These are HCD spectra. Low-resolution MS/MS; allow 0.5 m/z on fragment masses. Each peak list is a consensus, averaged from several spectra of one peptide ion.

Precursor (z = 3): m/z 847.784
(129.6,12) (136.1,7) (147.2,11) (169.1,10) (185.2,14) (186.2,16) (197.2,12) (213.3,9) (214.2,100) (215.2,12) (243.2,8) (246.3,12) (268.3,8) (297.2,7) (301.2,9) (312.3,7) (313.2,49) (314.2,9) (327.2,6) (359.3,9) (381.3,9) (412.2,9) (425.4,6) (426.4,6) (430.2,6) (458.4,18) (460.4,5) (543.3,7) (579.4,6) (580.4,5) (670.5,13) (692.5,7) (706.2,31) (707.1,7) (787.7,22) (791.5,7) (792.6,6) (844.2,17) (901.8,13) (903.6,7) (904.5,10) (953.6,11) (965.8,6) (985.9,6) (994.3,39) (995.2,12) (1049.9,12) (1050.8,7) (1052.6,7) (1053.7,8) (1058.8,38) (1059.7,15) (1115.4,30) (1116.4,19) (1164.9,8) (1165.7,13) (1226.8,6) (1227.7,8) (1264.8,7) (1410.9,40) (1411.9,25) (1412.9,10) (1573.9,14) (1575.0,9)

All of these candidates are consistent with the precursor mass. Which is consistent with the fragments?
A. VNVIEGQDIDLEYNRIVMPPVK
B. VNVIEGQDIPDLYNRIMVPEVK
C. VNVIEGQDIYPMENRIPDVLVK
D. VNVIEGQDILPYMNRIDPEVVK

Final answer: C, VNVIEGQDIYPMENRIPDVLVK. Match counts for b and y ions: 17 for A, 16 for B, 20 for C and 15 for D.

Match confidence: very strong
Marked peaks:
ion	m/z
immonium Y	136.1
y1	147.2
a2	186.2
b2-NH3	197.2
b2	214.2
y2	246.3
b3	313.2
y3	359.3
b4	426.4
y4	458.4
y6	670.5
y12 2+	706.2
y13 2+	787.7
y14 2+	844.2
y15 2+	901.8
y16 2+	965.8
y17 2+	994.3
y9	1053.7
y18 2+	1058.8
y19 2+	1115.4
y20 2+	1164.9
y10-NH3	1165.7
y12	1410.9
y12 iso1	1411.9
y13	1573.9
y13 iso1	1575.0